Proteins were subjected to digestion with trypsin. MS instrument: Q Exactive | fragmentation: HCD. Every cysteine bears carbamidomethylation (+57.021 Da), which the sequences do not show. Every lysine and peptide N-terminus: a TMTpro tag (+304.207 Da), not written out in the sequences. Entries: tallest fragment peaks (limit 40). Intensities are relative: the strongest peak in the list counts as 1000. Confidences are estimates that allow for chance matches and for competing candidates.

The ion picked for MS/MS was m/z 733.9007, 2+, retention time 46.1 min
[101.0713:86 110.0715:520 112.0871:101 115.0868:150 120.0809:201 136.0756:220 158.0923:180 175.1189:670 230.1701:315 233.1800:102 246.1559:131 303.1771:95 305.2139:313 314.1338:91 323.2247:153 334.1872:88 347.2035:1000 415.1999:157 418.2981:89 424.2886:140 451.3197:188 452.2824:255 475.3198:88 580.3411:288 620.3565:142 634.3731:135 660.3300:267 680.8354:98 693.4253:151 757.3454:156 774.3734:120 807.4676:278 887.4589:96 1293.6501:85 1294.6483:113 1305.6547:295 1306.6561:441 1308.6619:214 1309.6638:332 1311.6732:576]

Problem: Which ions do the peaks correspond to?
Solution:
175.12	y1
246.16	y2
347.20	y3
660.33	y6
774.37	y7
887.46	y8
452.28	b1
580.34	b2
693.43	b3
807.47	b4
158.09	y1-NH3
757.35	y7-NH3
424.29	a1
314.13	int(PTD)
101.07	imm. Q
112.09	imm. R-NH3
120.08	imm. F
305.21	cleaved tag

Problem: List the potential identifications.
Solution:
1. FQLNPTDTAR (99%)

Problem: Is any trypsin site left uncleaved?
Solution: None were missed.

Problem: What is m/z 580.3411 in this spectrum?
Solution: Ion: b2. m/z: 580.3411. Corresponds to the first 2 residues (FQ), charge 1+.

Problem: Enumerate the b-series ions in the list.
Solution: b1, b2, b3 and b4.